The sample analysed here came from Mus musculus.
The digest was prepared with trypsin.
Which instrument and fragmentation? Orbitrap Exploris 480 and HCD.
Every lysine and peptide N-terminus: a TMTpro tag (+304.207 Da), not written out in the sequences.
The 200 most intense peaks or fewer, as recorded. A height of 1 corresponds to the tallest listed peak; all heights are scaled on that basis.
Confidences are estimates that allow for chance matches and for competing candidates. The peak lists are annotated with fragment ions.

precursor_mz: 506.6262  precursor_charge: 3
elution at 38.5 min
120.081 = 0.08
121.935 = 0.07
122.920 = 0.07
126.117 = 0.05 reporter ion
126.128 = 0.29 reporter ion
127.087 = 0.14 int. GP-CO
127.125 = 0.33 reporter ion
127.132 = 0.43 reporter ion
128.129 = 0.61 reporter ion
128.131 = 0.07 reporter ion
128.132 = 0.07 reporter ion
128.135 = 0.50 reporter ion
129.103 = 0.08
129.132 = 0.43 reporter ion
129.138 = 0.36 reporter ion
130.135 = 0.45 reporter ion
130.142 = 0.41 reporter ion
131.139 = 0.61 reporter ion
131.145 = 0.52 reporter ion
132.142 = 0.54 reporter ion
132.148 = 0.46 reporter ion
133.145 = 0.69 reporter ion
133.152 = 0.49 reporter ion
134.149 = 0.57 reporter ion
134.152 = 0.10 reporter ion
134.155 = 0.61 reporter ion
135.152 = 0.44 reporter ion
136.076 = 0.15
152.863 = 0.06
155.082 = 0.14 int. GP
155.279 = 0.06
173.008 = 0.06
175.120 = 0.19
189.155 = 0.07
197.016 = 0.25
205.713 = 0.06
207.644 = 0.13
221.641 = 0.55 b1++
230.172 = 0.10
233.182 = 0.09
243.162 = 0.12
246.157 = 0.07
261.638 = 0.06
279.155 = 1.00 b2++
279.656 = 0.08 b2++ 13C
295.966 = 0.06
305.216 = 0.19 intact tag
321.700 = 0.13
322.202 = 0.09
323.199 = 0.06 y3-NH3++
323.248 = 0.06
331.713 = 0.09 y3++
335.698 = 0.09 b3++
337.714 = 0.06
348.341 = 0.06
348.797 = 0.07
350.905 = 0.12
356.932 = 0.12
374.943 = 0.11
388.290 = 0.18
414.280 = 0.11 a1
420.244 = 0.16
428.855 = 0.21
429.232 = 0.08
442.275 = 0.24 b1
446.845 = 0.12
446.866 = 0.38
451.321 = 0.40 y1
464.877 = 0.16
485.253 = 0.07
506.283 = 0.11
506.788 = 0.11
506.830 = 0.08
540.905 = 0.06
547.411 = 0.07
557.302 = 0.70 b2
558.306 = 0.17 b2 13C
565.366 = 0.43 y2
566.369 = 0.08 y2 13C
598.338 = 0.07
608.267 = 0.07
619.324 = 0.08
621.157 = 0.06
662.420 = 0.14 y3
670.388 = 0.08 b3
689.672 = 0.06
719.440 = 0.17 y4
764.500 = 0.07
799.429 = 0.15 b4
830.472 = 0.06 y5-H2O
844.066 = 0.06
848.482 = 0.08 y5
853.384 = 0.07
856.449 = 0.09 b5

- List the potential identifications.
  HDLEGPNK
ID confidence: secure
Could also be: -

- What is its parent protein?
  Spectrin beta chain (Sptb, Q3UGX2), residues 2190 to 2197.